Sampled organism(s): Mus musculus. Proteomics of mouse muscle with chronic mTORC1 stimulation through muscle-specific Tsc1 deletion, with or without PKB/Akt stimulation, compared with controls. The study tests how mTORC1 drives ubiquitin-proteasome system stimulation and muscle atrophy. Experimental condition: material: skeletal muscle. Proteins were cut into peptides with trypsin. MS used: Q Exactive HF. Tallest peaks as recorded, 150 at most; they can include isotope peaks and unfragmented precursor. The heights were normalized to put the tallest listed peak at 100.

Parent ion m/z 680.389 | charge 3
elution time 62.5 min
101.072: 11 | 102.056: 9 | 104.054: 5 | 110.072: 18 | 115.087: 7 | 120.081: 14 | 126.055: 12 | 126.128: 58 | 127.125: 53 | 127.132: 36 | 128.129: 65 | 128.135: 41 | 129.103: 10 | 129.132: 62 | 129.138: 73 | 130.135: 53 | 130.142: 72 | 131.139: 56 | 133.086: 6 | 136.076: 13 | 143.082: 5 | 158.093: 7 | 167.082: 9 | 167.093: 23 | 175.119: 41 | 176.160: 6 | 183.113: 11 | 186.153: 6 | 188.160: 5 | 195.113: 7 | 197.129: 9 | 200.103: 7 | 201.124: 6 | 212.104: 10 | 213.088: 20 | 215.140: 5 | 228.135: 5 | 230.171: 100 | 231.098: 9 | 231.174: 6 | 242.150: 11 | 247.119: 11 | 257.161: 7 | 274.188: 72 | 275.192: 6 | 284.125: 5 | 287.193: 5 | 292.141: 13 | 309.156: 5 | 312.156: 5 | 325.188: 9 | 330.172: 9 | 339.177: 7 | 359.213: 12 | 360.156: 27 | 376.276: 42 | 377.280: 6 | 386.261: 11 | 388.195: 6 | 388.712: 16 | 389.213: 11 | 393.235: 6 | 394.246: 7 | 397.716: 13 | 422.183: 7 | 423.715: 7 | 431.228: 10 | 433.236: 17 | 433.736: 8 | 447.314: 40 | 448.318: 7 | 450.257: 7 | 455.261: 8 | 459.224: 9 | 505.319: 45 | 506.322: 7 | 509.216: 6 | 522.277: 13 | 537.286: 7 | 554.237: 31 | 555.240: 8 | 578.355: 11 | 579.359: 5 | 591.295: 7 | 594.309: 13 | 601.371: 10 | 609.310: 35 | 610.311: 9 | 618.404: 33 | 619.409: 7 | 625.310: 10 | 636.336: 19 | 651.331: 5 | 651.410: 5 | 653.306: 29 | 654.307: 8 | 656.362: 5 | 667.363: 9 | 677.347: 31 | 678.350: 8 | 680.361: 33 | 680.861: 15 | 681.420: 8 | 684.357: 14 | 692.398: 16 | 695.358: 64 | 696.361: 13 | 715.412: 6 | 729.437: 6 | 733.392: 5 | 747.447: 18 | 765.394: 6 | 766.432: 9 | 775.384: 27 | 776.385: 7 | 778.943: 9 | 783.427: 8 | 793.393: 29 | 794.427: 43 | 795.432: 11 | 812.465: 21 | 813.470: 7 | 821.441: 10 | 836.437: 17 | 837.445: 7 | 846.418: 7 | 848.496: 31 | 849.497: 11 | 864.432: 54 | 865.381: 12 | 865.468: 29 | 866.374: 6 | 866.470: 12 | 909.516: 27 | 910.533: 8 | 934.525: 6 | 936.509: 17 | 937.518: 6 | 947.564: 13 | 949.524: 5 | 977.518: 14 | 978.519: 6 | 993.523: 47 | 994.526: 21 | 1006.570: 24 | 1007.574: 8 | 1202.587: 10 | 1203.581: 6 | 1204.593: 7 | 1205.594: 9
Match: [+229.1629]-YGGSTVAAGVVTEIK[+229.1629]E
Match probability: 99%
Alternatives: none close
PTMs: a TMT 6/10/11-plex tag on the N-terminus and a TMT 6/10/11-plex tag on K15
Chemical formula: C85[13C]8H153N19[15N]2O29
Calculated monoisotopic mass: 2038.1352 Da
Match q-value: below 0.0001
Protein match: HBS1-like protein (Hbs1l, Q69ZS7)
Residues: 667-682
Taxon: Mus musculus
Order not shown by the fragments: G3-S4, K15-E16
Fragment annotation:
imm. E	102.06
tag reporter	126.13
tag reporter	127.13
tag reporter	127.13
tag reporter	128.13
tag reporter	128.14
tag reporter	129.13
tag reporter	129.14
tag reporter	130.14
tag reporter	130.14
tag reporter	131.14
imm. Y	136.08
int AAG	200.10
int AGV	228.14
cleaved tag	230.17
cleaved tag M+1	231.17
int VAA	242.15
b1	393.24
b2	450.26
y2	505.32
y2 M+1	506.32
b4	594.31
y3	618.40
y3 M+1	619.41
a5	667.36
b5-18	677.35
b5-18 M+1	678.35
b5	695.36
b5 M+1	696.36
y4-18	729.44
y4	747.45
a6	766.43
b6	794.43
b6 M+1	795.43
y5	848.50
y5 M+1	849.50
b7	865.47
b7 M+1	866.47
b8	936.51
b8 M+1	937.52
y6	947.56
b9	993.52
b9 M+1	994.53
Likely interfering peptide: [+229.1629]-EYSPSALQLENMAK[+229.1629] (3+), giving y1 376.28, y2 447.31, b2 522.28, y3 578.36, b3 609.31, y4 692.40, b5 793.39, y5 821.44, b6 864.43, y6 934.53, b7 977.52